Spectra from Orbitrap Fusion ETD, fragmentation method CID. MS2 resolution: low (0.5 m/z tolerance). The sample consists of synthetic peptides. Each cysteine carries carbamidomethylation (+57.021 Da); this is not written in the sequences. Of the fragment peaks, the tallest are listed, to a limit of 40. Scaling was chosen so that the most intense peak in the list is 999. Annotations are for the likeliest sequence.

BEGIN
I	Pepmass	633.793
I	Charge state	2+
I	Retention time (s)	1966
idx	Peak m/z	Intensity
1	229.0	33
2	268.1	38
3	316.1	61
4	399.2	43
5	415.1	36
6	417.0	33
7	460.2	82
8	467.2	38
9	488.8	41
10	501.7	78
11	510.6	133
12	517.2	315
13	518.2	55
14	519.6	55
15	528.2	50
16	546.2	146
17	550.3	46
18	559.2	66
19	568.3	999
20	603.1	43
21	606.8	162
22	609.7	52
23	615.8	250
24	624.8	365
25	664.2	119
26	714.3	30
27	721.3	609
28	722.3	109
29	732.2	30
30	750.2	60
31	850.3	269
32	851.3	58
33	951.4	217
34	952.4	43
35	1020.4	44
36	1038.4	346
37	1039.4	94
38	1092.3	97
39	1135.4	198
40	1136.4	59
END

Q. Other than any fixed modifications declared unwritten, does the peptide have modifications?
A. None to report.

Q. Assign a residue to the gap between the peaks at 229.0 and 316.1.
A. The residue matching the gap of 87.1 is serine (S), residue mass 87.0.

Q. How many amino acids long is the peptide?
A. Number of residues: 12.

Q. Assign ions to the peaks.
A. y4 = 460.2 | y5 +G = 517.2 | y6 +F = 664.2 | y7 +G = 721.3 | y8 +E = 850.3 | y9 +T = 951.4 | y10 +S = 1038.4 | y10^2+ = 519.6 | y11 +P = 1135.4 | y11^2+ = 568.3 | b2 +MP = 229.0 | b3 +S = 316.1 | b5 +TE = 546.2 | b6 +G = 603.1 | b7 +F = 750.2 | b11 = 1092.3 | y9-18^2+ = 467.2 | y10-18 = 1020.4 | y11-18^2+ = 559.2 | b4-18 = 399.2 | b5-18 = 528.2 | b7-18 = 732.2 | p-18^2+ = 624.8 | y7 iso1 = 722.3 | y8 iso1 = 851.3 | y9 iso1 = 952.4 | y10 iso1 = 1039.4 | y11 iso1 = 1136.4

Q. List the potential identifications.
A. MPSTEGFGGLDR (very high)